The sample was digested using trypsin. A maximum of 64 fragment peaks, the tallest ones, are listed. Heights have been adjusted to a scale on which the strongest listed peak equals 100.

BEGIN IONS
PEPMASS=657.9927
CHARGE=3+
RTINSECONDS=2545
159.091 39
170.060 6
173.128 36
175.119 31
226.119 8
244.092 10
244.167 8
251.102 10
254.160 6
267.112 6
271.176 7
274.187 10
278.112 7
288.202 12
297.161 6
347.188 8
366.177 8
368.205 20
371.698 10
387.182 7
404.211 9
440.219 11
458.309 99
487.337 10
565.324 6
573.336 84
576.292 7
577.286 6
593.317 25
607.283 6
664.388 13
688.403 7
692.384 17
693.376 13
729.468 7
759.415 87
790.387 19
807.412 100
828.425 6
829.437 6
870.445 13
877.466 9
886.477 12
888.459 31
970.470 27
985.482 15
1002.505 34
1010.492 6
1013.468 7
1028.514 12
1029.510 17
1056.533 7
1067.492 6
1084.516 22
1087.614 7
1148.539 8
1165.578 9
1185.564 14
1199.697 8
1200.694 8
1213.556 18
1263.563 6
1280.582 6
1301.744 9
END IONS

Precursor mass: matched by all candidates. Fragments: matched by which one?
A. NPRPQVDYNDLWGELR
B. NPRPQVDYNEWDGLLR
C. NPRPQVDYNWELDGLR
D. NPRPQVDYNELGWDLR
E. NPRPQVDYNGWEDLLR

Chosen: B (NPRPQVDYNEWDGLLR). Matching b and y ions: 14 for A, 19 for B, 15 for C, 17 for D and 14 for E.

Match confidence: almost certain, 99%
Peak annotations: 159.091 W immonium, 175.119 y1, 226.119 PQ internal, 244.092 NE internal, 254.160 PR internal, 271.176 y2-NH3, 278.112 YN internal, 288.202 y2, 297.161 b5²⁺, 368.205 b3, 371.698 y6-NH3²⁺, 404.211 b7²⁺, 458.309 y4, 565.324 a5, 573.336 y5, 576.292 b5-NH3, 593.317 b5, 607.283 b10²⁺, 664.388 a6, 692.384 b6, 759.415 y6, 790.387 b7-NH3, 807.412 b7, 870.445 y7-H2O, 888.459 y7, 970.470 b8, 985.482 y8-NH3, 1002.505 y8, 1067.492 b9-NH3, 1084.516 b9, 1148.539 y9-NH3, 1165.578 y9, 1185.564 a10, 1213.556 b10, 1263.563 y10-NH3, 1280.582 y10